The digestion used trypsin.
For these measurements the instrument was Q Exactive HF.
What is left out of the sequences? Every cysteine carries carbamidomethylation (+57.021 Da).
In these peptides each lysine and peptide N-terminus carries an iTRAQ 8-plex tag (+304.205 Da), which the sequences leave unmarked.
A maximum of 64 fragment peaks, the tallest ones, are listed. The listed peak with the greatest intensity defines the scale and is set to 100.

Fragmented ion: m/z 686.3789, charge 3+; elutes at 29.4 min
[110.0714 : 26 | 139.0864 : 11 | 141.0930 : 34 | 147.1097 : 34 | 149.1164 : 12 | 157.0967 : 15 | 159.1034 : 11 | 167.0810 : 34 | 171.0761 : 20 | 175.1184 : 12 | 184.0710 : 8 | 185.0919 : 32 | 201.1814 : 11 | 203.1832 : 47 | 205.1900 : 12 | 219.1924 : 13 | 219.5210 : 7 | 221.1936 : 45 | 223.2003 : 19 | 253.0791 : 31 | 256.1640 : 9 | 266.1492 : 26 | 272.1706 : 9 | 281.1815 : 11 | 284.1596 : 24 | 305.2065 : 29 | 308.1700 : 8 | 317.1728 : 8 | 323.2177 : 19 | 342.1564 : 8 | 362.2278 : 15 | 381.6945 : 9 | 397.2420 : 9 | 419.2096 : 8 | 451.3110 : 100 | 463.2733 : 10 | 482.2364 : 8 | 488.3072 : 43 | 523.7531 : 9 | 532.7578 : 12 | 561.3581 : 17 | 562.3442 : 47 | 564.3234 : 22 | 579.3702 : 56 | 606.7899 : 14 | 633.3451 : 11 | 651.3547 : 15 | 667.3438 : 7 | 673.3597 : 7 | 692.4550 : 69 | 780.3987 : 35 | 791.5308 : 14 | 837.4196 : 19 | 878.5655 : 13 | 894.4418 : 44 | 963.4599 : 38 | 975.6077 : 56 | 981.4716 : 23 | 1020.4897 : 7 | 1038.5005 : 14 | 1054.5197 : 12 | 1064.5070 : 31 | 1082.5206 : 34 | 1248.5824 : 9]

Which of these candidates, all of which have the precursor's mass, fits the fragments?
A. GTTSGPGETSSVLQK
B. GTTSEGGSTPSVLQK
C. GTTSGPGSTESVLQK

Final answer: B, GTTSEGGSTPSVLQK. Per candidate, the matched b and y ions number 9 for A, 16 for B and 9 for C.

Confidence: 0.99
Peak annotations: internal-PS-CO = 157.0967, internal-PS-H2O = 167.0810, internal-PS = 185.0919, internal-PSV-H2O = 266.1492, internal-PSV = 284.1596, b1 = 362.2278, internal-PSVL = 397.2420, y1 = 451.3110, b2 = 463.2733, y6^2 = 488.3072, y2-H2O = 561.3581, y2-NH3 = 562.3442, b3 = 564.3234, y2 = 579.3702, b4-H2O = 633.3451, b4 = 651.3547, y3 = 692.4550, b5 = 780.3987, y4 = 791.5308, b6 = 837.4196, y5 = 878.5655, b7 = 894.4418, b8-H2O = 963.4599, y6 = 975.6077, b8 = 981.4716, a9 = 1054.5197, b9-H2O = 1064.5070, b9 = 1082.5206, b11-H2O = 1248.5824